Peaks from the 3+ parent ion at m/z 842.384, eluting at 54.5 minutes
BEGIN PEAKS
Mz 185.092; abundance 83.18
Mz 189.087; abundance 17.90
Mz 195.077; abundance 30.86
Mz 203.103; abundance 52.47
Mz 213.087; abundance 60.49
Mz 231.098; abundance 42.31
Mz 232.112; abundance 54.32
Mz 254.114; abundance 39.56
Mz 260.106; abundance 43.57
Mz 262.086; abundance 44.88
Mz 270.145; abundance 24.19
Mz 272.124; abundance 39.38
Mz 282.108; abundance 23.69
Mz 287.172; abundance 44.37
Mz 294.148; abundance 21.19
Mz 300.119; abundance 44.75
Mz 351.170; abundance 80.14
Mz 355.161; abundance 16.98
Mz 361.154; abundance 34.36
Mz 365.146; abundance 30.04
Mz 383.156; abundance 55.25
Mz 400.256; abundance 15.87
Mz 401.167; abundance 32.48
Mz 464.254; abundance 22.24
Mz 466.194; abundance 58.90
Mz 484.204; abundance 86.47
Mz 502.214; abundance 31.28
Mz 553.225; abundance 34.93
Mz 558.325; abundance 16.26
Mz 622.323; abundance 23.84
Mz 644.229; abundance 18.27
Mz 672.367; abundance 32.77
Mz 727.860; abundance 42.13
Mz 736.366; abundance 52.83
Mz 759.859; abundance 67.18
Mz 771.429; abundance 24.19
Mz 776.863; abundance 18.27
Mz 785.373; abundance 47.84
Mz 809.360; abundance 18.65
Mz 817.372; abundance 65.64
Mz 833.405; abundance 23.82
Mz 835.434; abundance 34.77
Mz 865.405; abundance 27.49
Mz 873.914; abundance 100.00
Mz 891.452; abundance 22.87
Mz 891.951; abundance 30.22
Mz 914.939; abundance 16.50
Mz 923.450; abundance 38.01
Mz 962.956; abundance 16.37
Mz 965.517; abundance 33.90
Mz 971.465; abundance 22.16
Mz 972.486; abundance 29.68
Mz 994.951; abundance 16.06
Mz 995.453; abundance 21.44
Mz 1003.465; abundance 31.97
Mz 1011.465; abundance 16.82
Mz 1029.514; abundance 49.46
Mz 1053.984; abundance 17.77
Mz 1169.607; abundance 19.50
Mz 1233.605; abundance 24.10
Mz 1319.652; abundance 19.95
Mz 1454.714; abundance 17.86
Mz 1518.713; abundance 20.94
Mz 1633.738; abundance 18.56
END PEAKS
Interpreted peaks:
* 294.148 = y2 +M(ox)K
* 351.170 = y3 +G
* 464.254 = y4 +I
* 622.323 = y6 +GT
* 736.366 = y7 +N
* 835.434 = y8 +V
* 972.486 = y9 +H
* 1029.514 = y10 +G
* 1233.605 = y12 +GF
* 1518.713 = y15 +GNN
* 759.859 = y15²⁺
* 1633.738 = y16 +D
* 817.372 = y16²⁺
* 873.914 = y17²⁺ +L
* 923.450 = y18²⁺ +V
* 1003.465 = y19²⁺ +C(cam)
* 1053.984 = y20²⁺ +T
* 231.098 = b2 +ET
* 287.172 = y3-CH4SO
* 400.256 = y4-CH4SO
* 558.325 = y6-CH4SO
* 672.367 = y7-CH4SO
* 965.517 = y10-CH4SO
* 1169.607 = y12-CH4SO
* 1454.714 = y15-CH4SO
* 727.860 = y15-CH4SO²⁺
* 785.373 = y16-CH4SO²⁺
* 865.405 = y17-NH3²⁺
* 891.452 = y18-CH4SO²⁺
* 914.939 = y18-NH3²⁺
* 971.465 = y19-CH4SO²⁺
* 994.951 = y19-NH3²⁺
* 213.087 = b2-H2O
* 300.119 = b3-H2O
* 401.167 = b4-H2O
* 502.214 = b5-H2O
* 203.103 = a2
* 189.087 = int. TS
* 232.112 = int. C(cam)V-CO
* 260.106 = int. C(cam)V
* 262.086 = int. TC(cam)
* 361.154 = int. TC(cam)V
* 891.951 = y18-CH4SO²⁺ M+1
* 995.453 = y19-NH3²⁺ M+1
Call: ETSTTC(cam)VLDGNNGFGHVNGTIGM(ox)K
Probability correct: 99%
Monoisotopic mass: 2524.1322 Da
Species: Entamoeba histolytica
Stretches of unproven order: E1-T2, S3-T4, G10-N12, G13-F14, G19-T20, M23-K24

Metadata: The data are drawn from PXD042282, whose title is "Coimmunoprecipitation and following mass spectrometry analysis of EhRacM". The biological material was derived from Entamoeba histolytica HM-1:IMSS. Sample details: strain: HM-1:IMSS; material: trophozoites; genotype: empty vector (pEhEx-HA mock); treatment: DSP crosslinking; medium: BIS medium; extract: anti-HA co-immunoprecipitation eluate. Digestion: trypsin. Instrument used: Orbitrap Fusion Lumos.